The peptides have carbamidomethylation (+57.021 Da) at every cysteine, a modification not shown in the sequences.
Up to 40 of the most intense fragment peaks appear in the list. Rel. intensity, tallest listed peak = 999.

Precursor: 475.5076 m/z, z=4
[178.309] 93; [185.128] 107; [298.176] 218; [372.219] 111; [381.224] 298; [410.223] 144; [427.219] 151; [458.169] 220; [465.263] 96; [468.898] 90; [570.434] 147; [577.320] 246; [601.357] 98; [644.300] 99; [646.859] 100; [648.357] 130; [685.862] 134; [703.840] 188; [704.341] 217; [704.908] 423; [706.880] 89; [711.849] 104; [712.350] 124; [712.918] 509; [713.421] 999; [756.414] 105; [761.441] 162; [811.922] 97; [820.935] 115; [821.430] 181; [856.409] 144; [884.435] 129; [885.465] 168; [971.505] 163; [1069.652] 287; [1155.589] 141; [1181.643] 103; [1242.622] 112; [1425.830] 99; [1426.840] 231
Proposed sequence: IEEVLSPEGSPSKSPSKK (prob. 0.99)
Molecular formula: C82H139N21O30
Precursor error: +0.9 ppm
Matched intensity: 28%
Bonds covered: 10 of 17
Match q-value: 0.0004
Source protein: Gamma-adducin (ADD3, Q9UEY8)
Protein positions: 668-685
Precursor neutral mass: 1898.001 Da
Stretches of unproven order: I1-E2, P7-G9, S10-P11, S14-K17
Fragment assignments:
298.176 LSP internal
821.430 z16++ isotope
885.465 c17++
971.505 c9
427.219 LSPE internal
410.223 y12+++
1155.589 c11
685.862 c13++
712.350 b14-NH3++
820.935 z16++
1242.622 c12
756.414 z15++
601.357 c5
465.263 z9++
706.880 z14++

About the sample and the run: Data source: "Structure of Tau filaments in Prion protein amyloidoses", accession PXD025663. Organism: Homo sapiens. Experimental condition: material: frontal cortex; clinical group: Alzheimer disease; extract: sarkosyl-insoluble Tau fraction. The enzyme used for digestion was trypsin. Instrument: Orbitrap Fusion Lumos, EThcD.